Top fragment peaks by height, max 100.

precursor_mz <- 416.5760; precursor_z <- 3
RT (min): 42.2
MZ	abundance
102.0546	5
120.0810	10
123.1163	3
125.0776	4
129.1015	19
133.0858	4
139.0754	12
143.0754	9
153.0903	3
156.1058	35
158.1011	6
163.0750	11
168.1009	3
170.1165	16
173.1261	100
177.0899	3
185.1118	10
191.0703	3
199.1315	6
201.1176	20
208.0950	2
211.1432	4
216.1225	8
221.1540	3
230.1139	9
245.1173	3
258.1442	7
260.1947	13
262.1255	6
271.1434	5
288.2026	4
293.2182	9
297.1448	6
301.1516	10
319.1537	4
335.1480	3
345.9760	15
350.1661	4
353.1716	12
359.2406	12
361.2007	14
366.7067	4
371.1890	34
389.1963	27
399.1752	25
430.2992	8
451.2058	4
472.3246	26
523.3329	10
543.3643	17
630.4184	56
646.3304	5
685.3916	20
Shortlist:
  TQAYQLALAIR (prob. 0.90)
Modified residues: none; Error: +2.2 ppm; Bond coverage: 6 of 10; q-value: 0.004; Measured neutral mass: 1246.706 Da; Order not fixed by the main ion series: T1-Q2, Y4-L6, I10-R11
Peak labels:
- y2, 288.20
- y3, 359.24
- y4, 472.32
- y5, 543.36
- b2, 230.11
- b3, 301.15

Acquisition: The protease used was trypsin.